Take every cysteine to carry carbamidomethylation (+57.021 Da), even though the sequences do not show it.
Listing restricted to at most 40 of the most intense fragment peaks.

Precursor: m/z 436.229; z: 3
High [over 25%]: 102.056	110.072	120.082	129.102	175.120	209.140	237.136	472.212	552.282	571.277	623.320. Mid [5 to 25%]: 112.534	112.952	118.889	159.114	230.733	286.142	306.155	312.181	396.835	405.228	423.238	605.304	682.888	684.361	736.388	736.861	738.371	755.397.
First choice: HVSVEALVCHR 0.99
Modifications: only the fixed ones
Elemental formula: C55H91N19O16S
Calculated monoisotopic mass: 1305.6612 Da
Matched intensity: 79%
Bonds covered: 8 of 10
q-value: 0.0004
Protein: Sorting nexin-2 (SNX2, O60749)
Protein positions: 324-334
Species: Homo sapiens
Observed mass: 1305.665 Da
Specificity: one end was not made by the enzyme
Order taken from the database: H1-V2, S3-V4
Labelled peaks:
102.056	imm E
110.072	imm H
175.120	y1
209.140	a2
237.136	b2
286.142	y4^2+
306.155	b3-H2O
312.181	y2
405.228	b4-H2O
423.238	b4
472.212	y3
552.282	b5
571.277	y4
605.304	b6-H2O
623.320	b6
684.361	y5
736.388	b7
738.371	y6-NH3
755.397	y6

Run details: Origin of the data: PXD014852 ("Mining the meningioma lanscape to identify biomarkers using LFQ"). Origin (species): Homo sapiens. Conditions of this sample: material: brain tumor tissue; clinical group: meningioma. Digestion of the proteins employed trypsin. MS/MS on Q Exactive, fragmentation by HCD.